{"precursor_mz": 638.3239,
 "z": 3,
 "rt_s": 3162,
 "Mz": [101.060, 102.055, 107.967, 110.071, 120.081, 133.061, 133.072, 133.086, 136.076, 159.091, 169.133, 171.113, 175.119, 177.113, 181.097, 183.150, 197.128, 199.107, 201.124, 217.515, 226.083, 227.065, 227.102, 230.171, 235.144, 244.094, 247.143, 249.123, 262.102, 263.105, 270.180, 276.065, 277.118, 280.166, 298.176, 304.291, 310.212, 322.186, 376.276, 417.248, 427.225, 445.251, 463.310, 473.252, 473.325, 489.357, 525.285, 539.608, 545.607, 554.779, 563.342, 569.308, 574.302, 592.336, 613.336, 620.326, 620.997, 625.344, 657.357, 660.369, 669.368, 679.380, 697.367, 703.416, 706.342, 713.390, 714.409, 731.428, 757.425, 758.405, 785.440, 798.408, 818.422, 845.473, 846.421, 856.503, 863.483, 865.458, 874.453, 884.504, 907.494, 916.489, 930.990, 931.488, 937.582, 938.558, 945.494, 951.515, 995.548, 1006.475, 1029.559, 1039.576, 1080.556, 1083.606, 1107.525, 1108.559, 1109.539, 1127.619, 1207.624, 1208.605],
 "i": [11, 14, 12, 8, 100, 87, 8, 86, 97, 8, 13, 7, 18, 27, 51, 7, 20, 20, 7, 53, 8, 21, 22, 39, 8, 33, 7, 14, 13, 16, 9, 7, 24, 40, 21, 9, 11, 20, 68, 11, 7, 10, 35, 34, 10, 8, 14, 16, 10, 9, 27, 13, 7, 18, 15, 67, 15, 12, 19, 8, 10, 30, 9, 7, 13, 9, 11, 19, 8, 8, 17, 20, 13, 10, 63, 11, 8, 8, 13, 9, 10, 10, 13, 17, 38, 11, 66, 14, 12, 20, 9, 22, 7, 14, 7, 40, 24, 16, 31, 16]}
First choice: [TMT6plex]-DQFPEVYVPTVFEN
Match confidence: confident, 99%
Close rivals: none close
PTMs: a TMT 6/10/11-plex tag on the N-terminus | Chemical formula: C87[13C]4H130N17[15N]O27 | Bond coverage: 8 of 13 | Measured neutral mass: 1911.950 Da | Peptide ends: one end was not made by the enzyme | Stretches of unproven order: D1-Q2, P4-E5, P9-F12
Labelled peaks:
102.055 immonium E
120.081 immonium F
133.061 y1+
136.076 immonium Y
230.171 whole tag
244.094 y2-H2O+
262.102 y2+
280.166 int. VPT-H2O
298.176 int. VPT
473.252 b2+
592.336 a3+
620.326 b3+
706.342 y6+
818.422 a5+
846.421 b5+
945.494 b6+
1080.556 a7+
1108.559 b7+
1207.624 b8+

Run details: Sampled organism(s): Rattus norvegicus. Sample details: material: adenohypophysis; multiplexed conditions: negative control and GnRH (gonadorelin) treated. The digest was prepared with trypsin. Fragmentation was carried out by HCD, with Q Exactive HF as the instrument.